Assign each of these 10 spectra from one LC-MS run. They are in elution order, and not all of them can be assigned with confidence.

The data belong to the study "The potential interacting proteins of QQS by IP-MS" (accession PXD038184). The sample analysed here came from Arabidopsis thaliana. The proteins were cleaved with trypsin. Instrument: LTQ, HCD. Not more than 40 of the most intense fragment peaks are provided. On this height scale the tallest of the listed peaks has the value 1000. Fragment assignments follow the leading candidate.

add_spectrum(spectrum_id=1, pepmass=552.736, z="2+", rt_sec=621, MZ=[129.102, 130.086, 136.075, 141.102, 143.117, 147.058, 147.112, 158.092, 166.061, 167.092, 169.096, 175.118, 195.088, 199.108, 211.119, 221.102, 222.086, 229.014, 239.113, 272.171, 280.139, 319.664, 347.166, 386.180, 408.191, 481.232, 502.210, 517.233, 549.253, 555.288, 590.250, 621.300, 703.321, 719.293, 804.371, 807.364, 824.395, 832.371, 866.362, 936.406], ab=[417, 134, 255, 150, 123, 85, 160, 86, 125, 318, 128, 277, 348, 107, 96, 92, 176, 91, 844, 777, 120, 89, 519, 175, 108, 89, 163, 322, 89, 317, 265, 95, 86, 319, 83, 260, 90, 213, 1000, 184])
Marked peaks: 158.092 -> y1-17 | 175.118 -> y1 | 211.119 -> a2 | 221.102 -> b2-18 | 239.113 -> b2 | 347.166 -> y2 | 386.180 -> b3 | 502.210 -> y8(2+) | 590.250 -> y5 | 719.293 -> y6 | 866.362 -> y7
Leading candidate: THFEAGDD(+57.02)R (0.75) or something unlisted (0.25)

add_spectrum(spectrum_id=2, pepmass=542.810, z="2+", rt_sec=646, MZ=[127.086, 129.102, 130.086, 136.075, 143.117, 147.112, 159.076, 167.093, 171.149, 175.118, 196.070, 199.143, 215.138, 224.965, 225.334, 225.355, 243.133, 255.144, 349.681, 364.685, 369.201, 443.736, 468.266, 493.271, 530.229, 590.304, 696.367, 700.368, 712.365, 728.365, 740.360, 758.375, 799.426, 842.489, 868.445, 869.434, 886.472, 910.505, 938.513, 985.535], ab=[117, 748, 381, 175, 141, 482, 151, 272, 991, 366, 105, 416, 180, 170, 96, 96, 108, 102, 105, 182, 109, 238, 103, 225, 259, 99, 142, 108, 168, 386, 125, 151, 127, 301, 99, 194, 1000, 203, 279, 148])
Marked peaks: 129.102 -> y1-18 | 130.086 -> y1-17 | 147.112 -> y1 | 171.149 -> a2 | 199.143 -> b2 | 364.685 -> b6(2+) | 443.736 -> y7(2+) | 493.271 -> y8(2+) | 530.229 -> internal SNRD(+57.02) | 700.368 -> a6 | 728.365 -> b6 | 799.426 -> y6 | 868.445 -> y7-18 | 869.434 -> y7-17 | 886.472 -> y7 | 910.505 -> a8 | 938.513 -> b8 | 985.535 -> y8
Leading candidate: VVSNRD(+57.02)PLK (0.70) or something unlisted (0.30)

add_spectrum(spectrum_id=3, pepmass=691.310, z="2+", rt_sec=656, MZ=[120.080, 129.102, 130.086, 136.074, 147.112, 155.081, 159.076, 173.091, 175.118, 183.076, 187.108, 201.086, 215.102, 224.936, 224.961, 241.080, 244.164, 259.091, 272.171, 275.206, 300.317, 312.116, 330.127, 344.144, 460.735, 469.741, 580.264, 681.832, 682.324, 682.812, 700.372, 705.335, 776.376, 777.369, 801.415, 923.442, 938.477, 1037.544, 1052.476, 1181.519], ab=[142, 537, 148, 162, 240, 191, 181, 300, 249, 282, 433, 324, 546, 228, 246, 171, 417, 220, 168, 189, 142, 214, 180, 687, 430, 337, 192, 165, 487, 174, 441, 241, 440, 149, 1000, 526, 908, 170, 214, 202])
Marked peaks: 120.080 -> imm. F | 129.102 -> y1-18 | 130.086 -> y1-17 | 147.112 -> y1 | 173.091 -> a2 | 183.076 -> b2-18 | 201.086 -> b2 | 275.206 -> y2 | 312.116 -> b3-18 | 330.127 -> b3 | 705.335 -> y5 | 776.376 -> y6 | 923.442 -> y7 | 1052.476 -> y8 | 1181.519 -> y9
Leading candidate: EAEEFAEED(+57.02)KK (0.25) or EAEEFAE(+57.02)EDKK (0.25) or EAEEFAEE(+57.02)DKK (0.25) or something unlisted (0.25)

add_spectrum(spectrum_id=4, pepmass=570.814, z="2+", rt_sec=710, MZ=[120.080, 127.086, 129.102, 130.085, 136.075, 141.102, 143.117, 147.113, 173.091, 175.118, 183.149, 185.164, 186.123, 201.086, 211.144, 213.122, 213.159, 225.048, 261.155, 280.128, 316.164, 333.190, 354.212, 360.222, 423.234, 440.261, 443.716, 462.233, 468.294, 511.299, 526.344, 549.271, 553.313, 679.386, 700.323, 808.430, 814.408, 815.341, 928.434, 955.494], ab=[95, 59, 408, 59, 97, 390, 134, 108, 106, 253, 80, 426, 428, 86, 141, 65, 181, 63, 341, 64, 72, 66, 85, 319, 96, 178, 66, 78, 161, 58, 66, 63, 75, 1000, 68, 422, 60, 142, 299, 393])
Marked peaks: 120.080 -> imm. F | 175.118 -> y1 | 186.123 -> b1 | 316.164 -> b2-17 | 333.190 -> b2 | 423.234 -> y4-17 | 440.261 -> y4 | 462.233 -> b3 | 511.299 -> y5 | 679.386 -> y7 | 808.430 -> y8 | 955.494 -> y9
Leading candidate: (+57.02)-KFEPAAPPAR (0.80) or K(+57.02)FEPAAPPAR (0.10)

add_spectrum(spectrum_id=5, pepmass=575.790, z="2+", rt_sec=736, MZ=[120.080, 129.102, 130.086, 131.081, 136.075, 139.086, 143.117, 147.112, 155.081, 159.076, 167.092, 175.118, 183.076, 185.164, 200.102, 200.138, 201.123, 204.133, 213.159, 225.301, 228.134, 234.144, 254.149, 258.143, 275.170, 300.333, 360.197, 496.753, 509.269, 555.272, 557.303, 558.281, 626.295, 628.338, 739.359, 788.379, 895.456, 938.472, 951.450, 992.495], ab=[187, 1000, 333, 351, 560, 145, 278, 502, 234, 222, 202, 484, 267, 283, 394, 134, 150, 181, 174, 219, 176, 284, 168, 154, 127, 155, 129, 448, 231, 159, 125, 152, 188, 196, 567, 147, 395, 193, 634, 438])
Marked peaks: 129.102 -> y1-18 | 130.086 -> y1-17 | 131.081 -> a1 | 136.075 -> imm. Y | 147.112 -> y1 | 159.076 -> b1 | 228.134 -> a2 | 254.149 -> internal PGV | 258.143 -> y2-17 | 275.170 -> y2 | 496.753 -> y9(2+) | 509.269 -> y4 | 555.272 -> internal PGVTEA | 739.359 -> y6 | 895.456 -> y8 | 992.495 -> y9
Leading candidate: (+57.02)-TPGVTEAYQK (0.90)
Mods: carbamidomethylation on the N-terminus

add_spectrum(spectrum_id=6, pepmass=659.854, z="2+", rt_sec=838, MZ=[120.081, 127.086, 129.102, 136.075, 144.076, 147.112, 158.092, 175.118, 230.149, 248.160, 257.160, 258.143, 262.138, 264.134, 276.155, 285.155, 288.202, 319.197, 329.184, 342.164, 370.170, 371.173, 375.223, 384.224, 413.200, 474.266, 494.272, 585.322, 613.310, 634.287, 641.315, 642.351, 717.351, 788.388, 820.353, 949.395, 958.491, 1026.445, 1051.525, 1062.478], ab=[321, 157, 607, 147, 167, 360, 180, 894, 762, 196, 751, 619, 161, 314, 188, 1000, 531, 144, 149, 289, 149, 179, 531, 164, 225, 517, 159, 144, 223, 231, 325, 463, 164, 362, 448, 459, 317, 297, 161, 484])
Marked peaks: no ion series assigned
Leading candidate: not identified

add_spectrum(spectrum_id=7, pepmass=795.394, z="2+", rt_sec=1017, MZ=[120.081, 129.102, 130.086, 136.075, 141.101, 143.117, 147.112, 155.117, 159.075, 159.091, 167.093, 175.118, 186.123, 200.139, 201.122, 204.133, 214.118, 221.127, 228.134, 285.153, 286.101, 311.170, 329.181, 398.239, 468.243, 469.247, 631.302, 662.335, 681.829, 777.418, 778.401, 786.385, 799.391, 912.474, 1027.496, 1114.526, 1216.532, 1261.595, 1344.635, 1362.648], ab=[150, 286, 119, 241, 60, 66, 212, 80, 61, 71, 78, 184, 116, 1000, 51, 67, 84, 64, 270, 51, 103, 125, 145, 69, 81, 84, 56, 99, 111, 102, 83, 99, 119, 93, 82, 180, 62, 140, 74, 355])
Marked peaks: 120.081 -> imm. F | 129.102 -> y1-18 | 130.086 -> y1-17 | 147.112 -> y1 | 200.139 -> a2 | 201.122 -> internal VT | 228.134 -> b2 | 311.170 -> b3-18 | 329.181 -> b3 | 631.302 -> y11(2+) | 662.335 -> y6 | 681.829 -> y12(2+) | 786.385 -> prec-18(2+) | 799.391 -> y7 | 912.474 -> y8 | 1027.496 -> y9 | 1114.526 -> y10 | 1261.595 -> y11 | 1344.635 -> y12-18 | 1362.648 -> y12
Leading candidate: (+57.02)-AVTFSDLHTEEGVK (0.45) or something unlisted (0.55)

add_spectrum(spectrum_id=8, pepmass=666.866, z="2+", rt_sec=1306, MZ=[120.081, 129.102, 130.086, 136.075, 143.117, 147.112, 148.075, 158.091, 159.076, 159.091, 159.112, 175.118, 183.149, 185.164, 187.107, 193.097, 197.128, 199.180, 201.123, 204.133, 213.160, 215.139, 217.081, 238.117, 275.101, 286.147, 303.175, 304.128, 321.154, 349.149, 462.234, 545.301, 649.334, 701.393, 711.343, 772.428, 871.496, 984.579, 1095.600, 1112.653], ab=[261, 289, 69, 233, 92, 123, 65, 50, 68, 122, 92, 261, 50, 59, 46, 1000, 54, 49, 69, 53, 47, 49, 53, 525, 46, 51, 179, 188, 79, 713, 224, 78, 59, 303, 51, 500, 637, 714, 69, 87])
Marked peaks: 136.075 -> imm. Y | 158.091 -> y1-17 | 175.118 -> y1 | 185.164 -> internal IV-28 | 193.097 -> a1 | 213.160 -> internal IV | 286.147 -> y2-17 | 303.175 -> y2 | 321.154 -> a2 | 349.149 -> b2 | 462.234 -> b3 | 545.301 -> y4 | 701.393 -> y6 | 772.428 -> y7 | 871.496 -> y8 | 984.579 -> y9 | 1095.600 -> y10-17 | 1112.653 -> y10
Leading candidate: (+57.02)-YQIVAGVIEQR (0.85) or something unlisted (0.15)
Mods: carbamidomethylation on the N-terminus

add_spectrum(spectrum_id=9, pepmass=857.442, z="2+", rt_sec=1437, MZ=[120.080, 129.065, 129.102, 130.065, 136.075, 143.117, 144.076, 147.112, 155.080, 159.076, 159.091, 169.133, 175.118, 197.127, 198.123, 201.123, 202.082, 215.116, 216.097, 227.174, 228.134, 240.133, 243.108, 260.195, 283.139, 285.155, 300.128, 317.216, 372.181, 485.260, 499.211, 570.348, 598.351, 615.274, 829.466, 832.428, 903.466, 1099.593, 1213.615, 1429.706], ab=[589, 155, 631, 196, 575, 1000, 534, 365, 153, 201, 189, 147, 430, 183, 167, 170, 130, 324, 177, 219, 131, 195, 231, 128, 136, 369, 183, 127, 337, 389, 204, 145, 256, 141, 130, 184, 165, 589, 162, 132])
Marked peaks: 129.102 -> y1-18 | 143.117 -> a1 | 147.112 -> y1 | 201.123 -> y2-17 | 285.155 -> b2 | 317.216 -> y3 | 372.181 -> b3 | 615.274 -> b5 | 832.428 -> y8 | 903.466 -> y9 | 1099.593 -> y11 | 1213.615 -> y12 | 1429.706 -> y14
Leading candidate: (+57.02)-LNSENPVADAESIVAK (0.35) or something unlisted (0.65)

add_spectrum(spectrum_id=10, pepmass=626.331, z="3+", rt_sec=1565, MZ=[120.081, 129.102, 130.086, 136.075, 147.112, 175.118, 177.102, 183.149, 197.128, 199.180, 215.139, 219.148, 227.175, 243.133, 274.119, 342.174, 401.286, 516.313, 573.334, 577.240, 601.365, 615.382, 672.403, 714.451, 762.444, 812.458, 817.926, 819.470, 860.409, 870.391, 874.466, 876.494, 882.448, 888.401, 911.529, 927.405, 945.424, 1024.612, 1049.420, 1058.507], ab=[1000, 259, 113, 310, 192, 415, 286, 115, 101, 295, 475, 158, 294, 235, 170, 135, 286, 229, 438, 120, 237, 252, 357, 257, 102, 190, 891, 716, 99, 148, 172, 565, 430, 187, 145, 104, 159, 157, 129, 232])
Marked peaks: 120.081 -> imm. F | 175.118 -> y1 | 199.180 -> internal LL-28 | 215.139 -> a2 | 227.175 -> internal LL | 243.133 -> b2 | 401.286 -> y3 | 573.334 -> y4 | 672.403 -> y5 | 817.926 -> y14(2+) | 819.470 -> y6 | 860.409 -> a8 | 870.391 -> b8-18 | 876.494 -> y7 | 882.448 -> y15(2+) | 888.401 -> b8 | 1058.507 -> b10
Leading candidate: LEGDRESTLGFVD(+57.02)LLR (0.70) or something unlisted (0.30)